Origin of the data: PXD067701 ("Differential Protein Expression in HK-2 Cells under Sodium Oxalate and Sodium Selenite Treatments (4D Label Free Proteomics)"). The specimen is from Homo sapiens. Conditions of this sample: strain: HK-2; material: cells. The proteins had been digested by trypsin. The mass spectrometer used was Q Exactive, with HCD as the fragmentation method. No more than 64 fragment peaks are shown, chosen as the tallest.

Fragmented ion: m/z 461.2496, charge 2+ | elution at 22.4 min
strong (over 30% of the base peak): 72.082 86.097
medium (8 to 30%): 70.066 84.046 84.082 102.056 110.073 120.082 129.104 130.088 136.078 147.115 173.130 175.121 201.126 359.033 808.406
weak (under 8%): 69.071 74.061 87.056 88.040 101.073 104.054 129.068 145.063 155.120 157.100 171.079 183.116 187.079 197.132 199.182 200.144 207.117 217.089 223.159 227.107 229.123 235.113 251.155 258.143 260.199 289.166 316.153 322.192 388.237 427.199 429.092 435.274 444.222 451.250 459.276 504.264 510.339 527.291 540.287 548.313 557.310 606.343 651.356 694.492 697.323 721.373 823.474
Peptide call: ISDFAVGGR - 0.95
Modifications: none
Formula: C40H64N12O13
Error: +14.2 ppm
Intensity explained: 49%
Protein match: Laminin subunit gamma-1 (LAMC1, P11047)
Residues: 277-285
Cleavage: one end was not made by the enzyme
Labelled peaks:
175.121,y1
289.166,y3
388.237,y4
459.276,y5
606.343,y6
721.373,y7
808.406,y8
201.126,b2
316.153,b3
183.116,b2-H2O
173.130,a2
129.104,VG-CO internal
157.100,VG internal
72.082,imm V
86.097,imm L/I
88.040,imm D
120.082,imm F